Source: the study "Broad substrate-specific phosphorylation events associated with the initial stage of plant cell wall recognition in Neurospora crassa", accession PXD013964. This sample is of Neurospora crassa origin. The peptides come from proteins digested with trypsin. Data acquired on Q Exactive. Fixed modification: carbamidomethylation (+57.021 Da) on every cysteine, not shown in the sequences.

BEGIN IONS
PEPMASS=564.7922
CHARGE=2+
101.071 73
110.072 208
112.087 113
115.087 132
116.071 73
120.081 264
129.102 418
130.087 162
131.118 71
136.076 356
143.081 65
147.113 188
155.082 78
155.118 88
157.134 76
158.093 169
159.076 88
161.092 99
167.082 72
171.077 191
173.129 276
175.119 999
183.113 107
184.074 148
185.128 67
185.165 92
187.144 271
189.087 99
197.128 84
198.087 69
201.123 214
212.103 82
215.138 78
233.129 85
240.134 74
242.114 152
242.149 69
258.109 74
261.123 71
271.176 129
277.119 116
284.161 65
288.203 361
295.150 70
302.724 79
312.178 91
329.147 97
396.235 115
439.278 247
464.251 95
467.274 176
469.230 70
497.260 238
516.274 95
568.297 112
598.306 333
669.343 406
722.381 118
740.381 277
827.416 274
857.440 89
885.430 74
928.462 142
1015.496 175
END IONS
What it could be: {"ISTSAATGQHR": "99%"}
Mods: none
Elemental formula: C45H77N17O17
Calculated mass: 1127.5683 Da
Share of listed intensity explained: 48%
Cleavages seen: 9 of 10
Protein match: Woronin body major protein (hex-1, P87252)
Species: Neurospora crassa
Measured neutral mass: 1127.570 Da
Order not fixed by the main ion series: G8-Q9
Peak labels: 101.07 = imm(Q), 110.07 = imm(H), 112.09 = imm(R-NH3), 115.09 = internal-AA-CO, 143.08 = internal-AA, 158.09 = y1-NH3, 159.08 = internal-SA, 161.09 = internal-ST-CO, 171.08 = internal-ST-H2O, 173.13 = a2, 175.12 = y1, 183.11 = b2-H2O, 189.09 = internal-ST, 201.12 = b2, 284.16 = b3-H2O, 295.15 = y2-NH3, 312.18 = y2, 497.26 = y4, 598.31 = y5, 669.34 = y6, 740.38 = y7, 827.42 = y8, 928.46 = y9, 1015.50 = y10